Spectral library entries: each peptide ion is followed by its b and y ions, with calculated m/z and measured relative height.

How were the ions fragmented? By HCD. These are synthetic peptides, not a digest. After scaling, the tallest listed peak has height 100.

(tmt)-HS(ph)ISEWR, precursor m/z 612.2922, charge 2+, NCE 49
175.119 84 y1
361.198 100 y2
367.229 34 b1
490.241 5 y3
577.273 8 y4
690.357 6 y5

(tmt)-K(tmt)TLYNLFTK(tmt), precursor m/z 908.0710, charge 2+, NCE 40
376.276 87 y1
477.323 62 y2
482.815 10 b4(2+)
539.837 53 b5(2+)
587.428 83 b1
596.379 16 b6(2+)
624.392 51 y3
669.913 4 b7(2+)
688.476 43 b2
737.476 23 y4
801.560 41 b3
851.519 24 y5
964.623 38 b4
1014.582 27 y6
1078.666 100 b5
1127.666 15 y7
1191.750 44 b6
1228.714 22 y8
1338.819 29 b7
1439.866 6 b8

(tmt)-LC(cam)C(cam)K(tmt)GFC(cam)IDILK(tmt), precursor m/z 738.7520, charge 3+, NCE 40
343.254 24 b1
376.276 56 y1
489.360 37 y2
503.285 12 b2
510.790 7 b4(2+)
539.301 11 b5(2+)
602.444 46 y3
612.835 14 b6(2+)
663.316 6 b3
692.851 24 b7(2+)
717.471 26 y4
749.393 6 b8(2+)
776.470 3 y9(2+)
806.906 100 b9(2+)
830.555 10 y5
856.486 4 y10(2+)
863.448 15 b10(2+)
919.990 4 b11(2+)
936.501 10 y11(2+)
990.586 12 y6
1020.573 6 b4
1077.595 3 b5
1137.654 5 y7
1194.675 11 y8
1224.663 3 b6
1384.694 5 b7
1497.778 1 b8
1612.805 8 b9

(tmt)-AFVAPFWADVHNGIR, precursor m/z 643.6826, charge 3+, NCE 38
175.119 9 y1
298.667 13 y5(2+)
301.207 8 b1
345.224 6 y3
348.201 5 y6(2+)
405.714 3 y7(2+)
441.233 5 y8(2+)
448.276 25 b2
459.267 16 y4
534.273 4 y9(2+)
547.344 47 b3
596.326 28 y5
607.807 2 y10(2+)
618.381 100 b4
656.333 2 y11(2+)
695.395 25 y6
715.434 5 b5
810.422 26 y7
862.502 32 b6
881.459 33 y8
1067.538 16 y9
1214.607 5 y10
1234.646 3 b9
1311.659 2 y11

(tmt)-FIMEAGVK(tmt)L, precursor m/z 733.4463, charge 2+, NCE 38
132.102 1 y1
377.239 100 b1
489.360 48 y2
490.323 57 b2
588.428 10 y3
621.363 30 b3
645.450 39 y4
667.899 33 b8(2+)
716.487 44 y5
750.406 44 b4
821.443 25 b5
845.529 27 y6
878.464 30 b6
976.570 44 y7
977.533 34 b7
1089.654 29 y8

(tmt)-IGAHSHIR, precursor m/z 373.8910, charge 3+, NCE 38
175.119 100 y1
213.135 16 y3(2+)
256.651 5 y4(2+)
288.203 29 y2
304.690 4 b4(2+)
325.180 4 y5(2+)
343.254 20 b1
348.206 3 b5(2+)
389.209 4 y7(2+)
400.276 86 b2
425.262 26 y3
471.313 85 b3
473.277 1 b7(2+)
512.294 48 y4
608.372 5 b4
649.353 6 y5
695.404 2 b5
777.411 5 y7

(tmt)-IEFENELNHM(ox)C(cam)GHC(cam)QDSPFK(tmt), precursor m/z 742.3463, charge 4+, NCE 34
310.702 37 y3(2+)
343.254 7 b1
376.276 48 y1
472.297 15 b2
523.344 30 y2
583.588 4 y12(3+)
619.365 15 b3
619.613 7 b13(3+)
620.397 100 y3
624.306 4 y8(2+)
672.957 7 b14(3+)
707.429 52 y4
715.643 7 b15(3+)
732.832 7 y10(2+)
751.861 4 b10(2+)
753.985 19 b16(3+)
782.996 11 b17(3+)
783.340 11 y17(3+)
806.349 7 y11(2+)
822.456 26 y5
860.387 4 b12(2+)
862.451 15 b5
874.879 4 y12(2+)
875.377 7 y19(3+)
928.917 7 b13(2+)
931.900 7 y13(2+)
950.514 7 y6
991.493 22 b6
1104.578 15 b7
1218.620 7 b8

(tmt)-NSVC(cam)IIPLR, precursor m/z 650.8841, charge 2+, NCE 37
175.119 100 y1
288.203 3 y2
344.213 27 b1
385.256 48 y3
431.245 27 b2
498.340 12 y4
530.314 41 b3
611.424 10 y5
690.344 98 b4
771.455 26 y6
803.428 91 b5
870.523 15 y7
916.512 70 b6
957.555 30 y8
1013.565 6 b7

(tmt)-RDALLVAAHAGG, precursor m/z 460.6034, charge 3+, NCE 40
133.061 7 y2
193.639 1 b1(2+)
204.098 3 y3
251.153 10 b2(2+)
286.671 5 b3(2+)
341.157 4 y4
343.213 8 b4(2+)
399.755 44 b5(2+)
449.290 65 b6(2+)
484.808 100 b7(2+)
501.298 1 b2
520.327 35 b8(2+)
572.335 1 b3
685.419 7 b4
798.503 15 b5
897.572 8 b6
968.609 8 b7
1039.646 3 b8